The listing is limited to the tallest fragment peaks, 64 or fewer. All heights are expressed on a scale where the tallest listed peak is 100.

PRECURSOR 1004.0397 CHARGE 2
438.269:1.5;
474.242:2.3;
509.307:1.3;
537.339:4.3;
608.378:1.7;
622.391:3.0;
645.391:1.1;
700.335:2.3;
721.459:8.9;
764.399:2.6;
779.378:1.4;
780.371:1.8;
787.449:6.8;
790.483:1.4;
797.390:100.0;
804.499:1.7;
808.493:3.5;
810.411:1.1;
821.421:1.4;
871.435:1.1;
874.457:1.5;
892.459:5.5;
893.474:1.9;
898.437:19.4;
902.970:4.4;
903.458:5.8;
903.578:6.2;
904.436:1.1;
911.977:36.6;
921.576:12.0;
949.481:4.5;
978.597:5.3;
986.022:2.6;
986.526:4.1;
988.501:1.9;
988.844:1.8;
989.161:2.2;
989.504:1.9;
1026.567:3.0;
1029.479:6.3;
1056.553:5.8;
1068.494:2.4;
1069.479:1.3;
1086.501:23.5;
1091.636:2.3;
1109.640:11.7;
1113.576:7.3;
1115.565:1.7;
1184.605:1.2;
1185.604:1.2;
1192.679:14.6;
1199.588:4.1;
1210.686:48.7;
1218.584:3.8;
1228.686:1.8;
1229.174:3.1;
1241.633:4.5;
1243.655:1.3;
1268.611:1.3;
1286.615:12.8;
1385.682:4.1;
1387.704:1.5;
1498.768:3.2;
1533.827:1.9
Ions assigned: 474.24 is y5, 700.34 is y7, 797.39 is y8, 898.44 is y9, 1029.48 is y10, 1086.50 is y11, 1199.59 is y12, 1286.62 is y13, 1385.68 is y14, 1498.77 is y15, 911.98 is y19(2+), 509.31 is b6, 622.39 is b7, 721.46 is b8, 808.49 is b9, 921.58 is b10, 978.60 is b11, 1109.64 is b12, 1210.69 is b13, 1533.83 is b16, 779.38 is y8-H2O, 1068.49 is y11-H2O, 1069.48 is y11-NH3, 1268.61 is y13-H2O, 902.97 is y19-H2O(2+), 903.46 is y19-NH3(2+), 790.48 is b9-H2O, 1091.64 is b12-H2O, 1192.68 is b13-H2O, 438.27 is int. PGGIL, 537.34 is int. PGGILV
Proposed peptide: LAPGGILVSLGMTPPEGNGAR [confident]
PTMs: none
Mass error: +1.5 ppm
Cleavages seen: 11 of 20
Precursor neutral mass: 2006.065 Da

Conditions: Chemoautotrophic acid mine drainage biofilms grown in laboratory bioreactors with (15NH4)2SO4 as nitrogen source; whole-cell protein extract digested and analysed by LC-MS/MS on an LTQ Orbitrap Velos with Orbitrap MS2. Experimental condition: organism: acid mine drainage microbial community; material: biofilm; time: time point 0; setting: laboratory bioreactor, 40 °C, aerobic. Protein cleavage by trypsin. The measurements used LTQ Orbitrap Velos as the mass spectrometer and CID for fragmentation.